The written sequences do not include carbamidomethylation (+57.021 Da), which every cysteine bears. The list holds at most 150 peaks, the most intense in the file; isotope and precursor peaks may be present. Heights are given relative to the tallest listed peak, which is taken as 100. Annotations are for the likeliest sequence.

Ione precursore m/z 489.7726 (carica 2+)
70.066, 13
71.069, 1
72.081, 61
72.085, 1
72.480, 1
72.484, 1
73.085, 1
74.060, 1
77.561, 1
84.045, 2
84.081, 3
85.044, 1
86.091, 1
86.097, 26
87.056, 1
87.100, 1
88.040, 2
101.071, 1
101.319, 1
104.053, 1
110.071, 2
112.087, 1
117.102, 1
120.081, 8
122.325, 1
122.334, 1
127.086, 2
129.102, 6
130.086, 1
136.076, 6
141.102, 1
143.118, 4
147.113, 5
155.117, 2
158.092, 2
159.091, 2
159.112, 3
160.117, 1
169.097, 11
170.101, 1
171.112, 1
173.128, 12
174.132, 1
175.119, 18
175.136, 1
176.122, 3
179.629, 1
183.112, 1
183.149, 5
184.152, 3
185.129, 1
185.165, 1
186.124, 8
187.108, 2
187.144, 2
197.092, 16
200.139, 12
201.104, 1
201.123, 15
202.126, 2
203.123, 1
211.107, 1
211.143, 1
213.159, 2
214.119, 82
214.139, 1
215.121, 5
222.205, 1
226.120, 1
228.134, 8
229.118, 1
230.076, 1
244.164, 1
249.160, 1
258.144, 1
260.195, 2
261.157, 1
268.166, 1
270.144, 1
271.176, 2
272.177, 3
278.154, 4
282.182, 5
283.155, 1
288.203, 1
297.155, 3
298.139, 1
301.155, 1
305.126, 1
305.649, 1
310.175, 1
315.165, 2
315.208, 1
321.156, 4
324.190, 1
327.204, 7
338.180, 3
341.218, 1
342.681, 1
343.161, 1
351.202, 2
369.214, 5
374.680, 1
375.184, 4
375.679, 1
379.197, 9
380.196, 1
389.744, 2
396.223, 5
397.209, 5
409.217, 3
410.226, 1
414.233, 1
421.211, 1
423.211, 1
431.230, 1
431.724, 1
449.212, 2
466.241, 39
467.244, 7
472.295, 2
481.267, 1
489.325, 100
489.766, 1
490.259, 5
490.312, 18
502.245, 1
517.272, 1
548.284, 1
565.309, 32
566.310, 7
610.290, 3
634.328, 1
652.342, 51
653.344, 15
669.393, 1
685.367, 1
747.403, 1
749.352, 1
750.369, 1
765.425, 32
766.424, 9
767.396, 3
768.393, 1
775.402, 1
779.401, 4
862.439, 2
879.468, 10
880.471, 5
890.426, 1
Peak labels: 175.119 y1 +R, 338.180 y2 +Y, 409.217 y3 +A, 466.241 y4 +G, 565.309 y5 +V, 283.155 y5(2+), 652.342 y6 +S, 765.425 y7 +L, 879.468 y8 +N, 214.119 b2 +VN, 327.204 b3 +L, 414.233 b4 +S, 158.092 y1-NH3, 321.156 y2-NH3, 449.212 y4-NH3, 548.284 y5-NH3, 634.328 y6-H2O, 862.439 y8-NH3, 431.230 y8-H2O(2+), 431.724 y8-NH3(2+), 197.092 b2-NH3, 310.175 b3-NH3, 396.223 b4-H2O, 397.209 b4-NH3, 186.124 a2, 159.112 int SV-CO, 169.097 int SV-H2O, 173.128 int LS-CO, 183.112 int LS-H2O, 187.108 int SV, 200.139 int NL-CO, 201.123 int LS, 228.134 int NL, 297.155 int NLS-H2O, 315.165 int NLS, 72.081 Imm-V, 86.097 Imm-L/I, 87.056 Imm-N, 112.087 Imm-R-NH3, 136.076 Imm-Y, 87.100 Imm-L/I M+1, 160.117 int SV-CO M+1, 170.101 int SV-H2O M+1, 174.132 int LS-CO M+1, 176.122 y1 M+1, 202.126 int LS M+1, 215.121 b2 M+1, 467.244 y4 M+1, 566.310 y5 M+1, 653.344 y6 M+1, 766.424 y7 M+1, 880.471 y8 M+1
Top hit: VNLSVGAYR (99%)
PTMs: none
Formula: C43H71N13O13
Calculated mass: 977.5294 Da
Mass error: +1.2 ppm
Intensity explained: 66%
Bond coverage: 8 of 8
Taxon: Psylliodes chrysocephalus
Stretches of unproven order: none

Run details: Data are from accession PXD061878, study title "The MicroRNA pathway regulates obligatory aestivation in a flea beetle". Species of origin: Psylliodes chrysocephalus. Sample conditions: material: whole body, adult females (pool of 4). The digest was prepared with trypsin. The instrument in this experiment was Q Exactive; ions were fragmented by HCD.